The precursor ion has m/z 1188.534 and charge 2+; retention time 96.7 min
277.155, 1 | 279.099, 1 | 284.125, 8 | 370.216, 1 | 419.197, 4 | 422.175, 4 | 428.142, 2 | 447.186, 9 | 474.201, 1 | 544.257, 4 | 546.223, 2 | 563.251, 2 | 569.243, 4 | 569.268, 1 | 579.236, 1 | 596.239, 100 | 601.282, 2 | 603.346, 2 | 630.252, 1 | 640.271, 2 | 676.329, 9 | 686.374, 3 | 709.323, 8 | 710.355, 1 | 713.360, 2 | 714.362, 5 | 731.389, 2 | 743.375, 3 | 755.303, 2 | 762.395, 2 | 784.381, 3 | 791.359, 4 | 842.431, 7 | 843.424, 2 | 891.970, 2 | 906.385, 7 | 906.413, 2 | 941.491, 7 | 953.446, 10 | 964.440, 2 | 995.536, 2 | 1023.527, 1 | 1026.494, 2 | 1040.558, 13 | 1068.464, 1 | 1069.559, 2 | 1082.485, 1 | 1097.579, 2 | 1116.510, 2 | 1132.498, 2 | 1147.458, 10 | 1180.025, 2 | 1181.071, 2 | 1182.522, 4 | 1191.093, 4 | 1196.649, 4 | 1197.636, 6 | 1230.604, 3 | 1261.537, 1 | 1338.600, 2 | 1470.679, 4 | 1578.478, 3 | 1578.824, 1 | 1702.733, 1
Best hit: IYGDNIDDPLLGGFMDAFC(cam)DK
Confidence: 0.99
PTMs: carbamidomethylation on C19
Formula: C105H154N24O35S2
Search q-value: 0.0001
Residues whose order the peaks leave open: I1-Y2, G3-D4, P9-L10, G12-M15, C19-K21
Peak labels:
277.155, 1 "b2" | 279.099, 1 "unassigned" | 284.125, 8 "unassigned" | 370.216, 1 "unassigned" | 419.197, 4 "unassigned" | 422.175, 4 "y3" | 428.142, 2 "unassigned" | 447.186, 9 "unassigned" | 474.201, 1 "unassigned" | 544.257, 4 "unassigned" | 546.223, 2 "b5-17" | 563.251, 2 "b5" | 569.243, 4 "y4" | 569.268, 1 "unassigned" | 579.236, 1 "unassigned" | 596.239, 100 "unassigned" | 601.282, 2 "unassigned" | 603.346, 2 "unassigned" | 630.252, 1 "unassigned" | 640.271, 2 "y5" | 676.329, 9 "b6" | 686.374, 3 "unassigned" | 709.323, 8 "unassigned" | 710.355, 1 "unassigned" | 713.360, 2 "unassigned" | 714.362, 5 "unassigned" | 731.389, 2 "unassigned" | 743.375, 3 "unassigned" | 755.303, 2 "y6" | 762.395, 2 "unassigned" | 784.381, 3 "unassigned" | 791.359, 4 "b7" | 842.431, 7 "unassigned" | 843.424, 2 "unassigned" | 891.970, 2 "unassigned" | 906.385, 7 "b8" | 906.413, 2 "unassigned" | 941.491, 7 "unassigned" | 953.446, 10 "unassigned" | 964.440, 2 "y17^2" | 995.536, 2 "unassigned" | 1023.527, 1 "unassigned" | 1026.494, 2 "unassigned" | 1040.558, 13 "unassigned" | 1068.464, 1 "unassigned" | 1069.559, 2 "unassigned" | 1082.485, 1 "unassigned" | 1097.579, 2 "unassigned" | 1116.510, 2 "b10" | 1132.498, 2 "unassigned" | 1147.458, 10 "y10" | 1180.025, 2 "prec-17^2" | 1181.071, 2 "unassigned" | 1182.522, 4 "unassigned" | 1191.093, 4 "unassigned" | 1196.649, 4 "unassigned" | 1197.636, 6 "unassigned" | 1230.604, 3 "unassigned" | 1261.537, 1 "unassigned" | 1338.600, 2 "unassigned" | 1470.679, 4 "y13" | 1578.478, 3 "unassigned" | 1578.824, 1 "unassigned" | 1702.733, 1 "unassigned"

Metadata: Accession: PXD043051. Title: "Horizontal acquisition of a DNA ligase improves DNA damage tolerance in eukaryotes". The biological source of the sample is Adineta vaga. The proteins had been digested by trypsin. Spectrometer: timsTOF Pro.